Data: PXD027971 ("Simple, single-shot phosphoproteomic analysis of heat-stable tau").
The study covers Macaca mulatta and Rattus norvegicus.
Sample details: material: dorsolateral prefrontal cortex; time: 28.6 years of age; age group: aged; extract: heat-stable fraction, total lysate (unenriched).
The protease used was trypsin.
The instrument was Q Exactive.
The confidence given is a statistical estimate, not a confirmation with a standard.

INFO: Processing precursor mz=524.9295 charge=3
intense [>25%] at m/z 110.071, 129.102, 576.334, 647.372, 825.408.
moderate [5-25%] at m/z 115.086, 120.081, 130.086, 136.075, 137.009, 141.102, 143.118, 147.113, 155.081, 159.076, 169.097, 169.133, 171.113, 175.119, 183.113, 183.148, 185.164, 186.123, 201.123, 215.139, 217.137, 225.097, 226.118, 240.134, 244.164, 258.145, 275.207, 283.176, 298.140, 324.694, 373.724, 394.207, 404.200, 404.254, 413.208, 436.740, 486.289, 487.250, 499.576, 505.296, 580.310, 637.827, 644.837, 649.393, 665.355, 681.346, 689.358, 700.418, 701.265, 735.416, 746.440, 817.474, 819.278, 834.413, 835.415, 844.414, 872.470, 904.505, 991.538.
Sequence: NPSDSTVHSPFTKR
Assignment confidence: 0.99
Alternatives: -
Calculated mass: 1571.7692 Da; Error: -1.6 ppm; Cleavages seen: 7 of 13; Residues whose order the peaks leave open: N1-P2, S5-V7, P10-K13
Fragment matches: 175.12 (y1 +R), 324.69 (y5²⁺), 735.42 (y6 +S), 872.47 (y7 +H), 436.74 (y7²⁺), 580.31 (y10²⁺ +STV), 637.83 (y11²⁺ +D), 681.35 (y12²⁺ +S), 110.07 (immonium H), 120.08 (immonium F)